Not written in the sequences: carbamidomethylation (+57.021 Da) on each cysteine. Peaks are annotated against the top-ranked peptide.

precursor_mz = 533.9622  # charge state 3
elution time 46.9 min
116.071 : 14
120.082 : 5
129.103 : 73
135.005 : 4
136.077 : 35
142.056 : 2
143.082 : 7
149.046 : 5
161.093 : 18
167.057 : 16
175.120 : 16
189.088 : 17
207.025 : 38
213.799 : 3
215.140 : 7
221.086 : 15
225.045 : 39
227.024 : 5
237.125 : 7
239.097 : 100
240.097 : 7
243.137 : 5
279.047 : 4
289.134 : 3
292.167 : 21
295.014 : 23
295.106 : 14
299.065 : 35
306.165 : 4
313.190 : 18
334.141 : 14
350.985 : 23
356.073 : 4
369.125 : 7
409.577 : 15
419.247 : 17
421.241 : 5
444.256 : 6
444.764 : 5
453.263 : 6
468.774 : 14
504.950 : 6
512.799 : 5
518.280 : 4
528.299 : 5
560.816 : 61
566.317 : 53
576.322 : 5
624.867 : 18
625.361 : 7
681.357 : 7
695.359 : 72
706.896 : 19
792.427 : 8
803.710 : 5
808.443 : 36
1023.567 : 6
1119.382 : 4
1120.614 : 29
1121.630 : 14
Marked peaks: 175.120 is y1 | 306.165 is y2 | 419.247 is y3 | 566.317 is y4 | 695.359 is y5 | 808.443 is y6 | 468.774 is y7²⁺ | 1023.567 is y8 | 1120.614 is y9 | 560.816 is y9²⁺ | 624.867 is y10²⁺ | 504.950 is y12³⁺ | 189.088 is b2 | 792.427 is b7 | 453.263 is b8²⁺ | 289.134 is y2-NH3 | 334.141 is b3-H2O | 444.256 is b8-H2O²⁺ | 161.093 is a2 | 215.140 is int LE-CO | 243.137 is int LE | 292.167 is int YK | 313.190 is int KPS | 120.082 is imm F | 136.077 is imm Y
Likeliest peptide: STYKPSKLEFLMR (high)
Explained intensity: 48%
Protein match: Putative ribosome-binding factor A, mitochondrial (RBFA, Q8N0V3)
Position in protein: 67-79
Species: Homo sapiens
Precursor neutral mass: 1598.865 Da

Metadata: Organism: Homo sapiens. Acquired with HCD fragmentation.